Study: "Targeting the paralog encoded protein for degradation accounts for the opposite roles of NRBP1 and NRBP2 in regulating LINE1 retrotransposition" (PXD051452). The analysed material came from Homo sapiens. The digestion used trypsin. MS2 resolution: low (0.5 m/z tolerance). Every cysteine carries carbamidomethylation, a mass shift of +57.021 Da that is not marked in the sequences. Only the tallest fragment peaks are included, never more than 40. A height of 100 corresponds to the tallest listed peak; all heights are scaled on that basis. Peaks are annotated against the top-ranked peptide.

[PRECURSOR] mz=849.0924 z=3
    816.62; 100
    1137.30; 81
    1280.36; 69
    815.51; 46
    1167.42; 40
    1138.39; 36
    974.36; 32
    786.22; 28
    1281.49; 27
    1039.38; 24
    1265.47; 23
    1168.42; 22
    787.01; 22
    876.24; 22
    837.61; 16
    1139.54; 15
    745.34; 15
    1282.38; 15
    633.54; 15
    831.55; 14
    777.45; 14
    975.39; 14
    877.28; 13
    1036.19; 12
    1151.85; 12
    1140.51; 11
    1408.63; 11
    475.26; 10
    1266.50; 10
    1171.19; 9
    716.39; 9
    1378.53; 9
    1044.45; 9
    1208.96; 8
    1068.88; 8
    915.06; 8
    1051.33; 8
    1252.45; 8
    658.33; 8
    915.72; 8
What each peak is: 475.26 y5, 633.54 y11++, 658.33 b6, 716.39 y7, 777.45 b13-H2O++, 786.22 b13++, 876.24 b8, 877.28 b8 iso1, 915.72 b15++, 974.36 y9, 975.39 y9 iso1, 1036.19 b17++, 1039.38 b9, 1044.45 y18++, 1137.30 y10, 1138.39 y10 iso1, 1151.85 y20++, 1167.42 b10, 1168.42 b10 iso1, 1252.45 a11, 1265.47 y11, 1266.50 y11 iso1, 1280.36 b11, 1281.49 b11 iso1, 1378.53 y12, 1408.63 b12
Assignment: SRAE(+14.02)AESMYQIKYEELQSLAGK
Conf.: tentative
Not ruled out: SRAEAE(+14.02)SMYQIKYEELQSLAGK (speculative); SR(+14.02)AEAESMYQIKYEELQSLAGK (speculative)
Protein match: Keratin, type II cytoskeletal 8 (KRT8, P05787)